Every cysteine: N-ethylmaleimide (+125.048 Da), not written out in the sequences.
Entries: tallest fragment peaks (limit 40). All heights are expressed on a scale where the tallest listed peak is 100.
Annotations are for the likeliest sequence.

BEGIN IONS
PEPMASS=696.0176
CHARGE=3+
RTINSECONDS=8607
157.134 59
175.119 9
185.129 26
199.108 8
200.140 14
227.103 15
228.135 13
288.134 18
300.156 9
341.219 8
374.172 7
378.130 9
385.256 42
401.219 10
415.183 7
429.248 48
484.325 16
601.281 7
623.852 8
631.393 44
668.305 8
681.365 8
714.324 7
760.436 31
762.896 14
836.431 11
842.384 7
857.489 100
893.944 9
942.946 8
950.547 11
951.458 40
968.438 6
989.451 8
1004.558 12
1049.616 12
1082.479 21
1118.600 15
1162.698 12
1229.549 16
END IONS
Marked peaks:
* 175.12 = y1+ +R
* 385.26 = y3+ +PL
* 484.33 = y4+ +V
* 631.39 = y5+ +F
* 760.44 = y6+ +E
* 857.49 = y7+ +P
* 429.25 = y7++
* 1004.56 = y8+ +F
* 1118.60 = y9+ +N
* 623.85 = y10++ +K
* 681.37 = y11++ +D
* 762.90 = y12++ +Y
* 836.43 = y13++ +F
* 893.94 = y14++ +D
* 951.46 = y15++ +D
* 185.13 = b2+ +AL
* 300.16 = b3+ +D
* 415.18 = b4+ +D
* 968.44 = b8+
* 1082.48 = b9+ +N
* 1229.55 = b10+ +F
* 942.95 = y15-NH3++
* 842.38 = b14-H2O++
* 157.13 = a2+
* 199.11 = internal PE-CO
* 227.10 = internal PE
* 374.17 = internal FPE
* 378.13 = internal DDF
Possible sequences: {"ALDDFYDKNFPEFVPLR": "almost certain, 99%"}
Monoisotopic mass: 2085.0207 Da
Share of listed intensity explained: 82%
Backbone bonds with an ion: 14 of 16
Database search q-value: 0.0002
Residues the ladder does not order: A1-L2, P15-L16

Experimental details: The sample originates from Drosophila melanogaster. Sample details: strain: S2R+; material: cells; silac mix: Hakai knockdown (heavy) vs lacZ control knockdown (light), forward. The protein sample was treated with trypsin for digestion. Instrument = Q Exactive Plus; fragmentation = HCD.